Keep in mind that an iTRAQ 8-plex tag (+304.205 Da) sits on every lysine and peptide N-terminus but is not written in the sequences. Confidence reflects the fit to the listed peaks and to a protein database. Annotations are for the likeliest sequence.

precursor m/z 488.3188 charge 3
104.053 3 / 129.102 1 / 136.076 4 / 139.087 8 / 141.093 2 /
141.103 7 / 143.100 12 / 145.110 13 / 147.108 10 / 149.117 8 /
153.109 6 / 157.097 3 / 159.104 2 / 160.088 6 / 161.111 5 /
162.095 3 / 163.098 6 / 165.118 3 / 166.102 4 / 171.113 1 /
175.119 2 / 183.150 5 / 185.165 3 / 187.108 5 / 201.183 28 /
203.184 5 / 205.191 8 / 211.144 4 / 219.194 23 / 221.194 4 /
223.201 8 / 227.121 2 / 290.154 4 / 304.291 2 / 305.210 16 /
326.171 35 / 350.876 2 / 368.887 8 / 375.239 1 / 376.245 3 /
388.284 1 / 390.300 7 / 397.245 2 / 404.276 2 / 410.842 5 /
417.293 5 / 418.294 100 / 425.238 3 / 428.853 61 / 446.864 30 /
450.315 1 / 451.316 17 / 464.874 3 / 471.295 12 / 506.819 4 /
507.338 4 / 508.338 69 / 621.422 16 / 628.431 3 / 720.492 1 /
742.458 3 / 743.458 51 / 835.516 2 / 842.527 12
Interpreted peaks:
451.316	y1
508.338	y2
621.422	y3
720.492	y4
835.516	y5
418.294	b1
628.431	b3
743.458	b4
842.527	b5
390.300	a1
171.113	LG internal
183.150	PL-28 internal
211.144	PL internal
326.171	PLD internal
425.238	PLDV internal
305.210	whole tag
Interpretation: LPLDVLGK
Posterior probability: 0.99
Close rivals: none in contention
Precursor mass error: -2.4 ppm; Bonds covered: 6 of 7; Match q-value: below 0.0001; Measured neutral mass: 1461.935 Da; Residues whose order the peaks leave open: P2-L3

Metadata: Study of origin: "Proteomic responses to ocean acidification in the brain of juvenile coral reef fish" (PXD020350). In terms of species, the sample is from Acanthochromis polyacanthus. The study examines how elevated CO2 (short-term, long-term developmental and inter-generational exposure) affects the brain proteome of 5-week-old juvenile spiny damselfish whose parents were either behaviourally sensitive or tolerant to elevated CO2. Pools of three brains per treatment and parental phenotype were labelled with iTRAQ 8-plex, giving two experiments (two family lines) each mixing four CO2 treatments for two parental phenotypes. Sample conditions: material: whole brain; time: juvenile, 5 weeks old; extract: protein, tryptic peptides, SCX fractionated; mixed channels: control and elevated CO2 (short-term, long-term, inter-generational) for sensitive and tolerant parental phenotypes. Protein cleavage by trypsin. The peptides were measured on Q Exactive HF.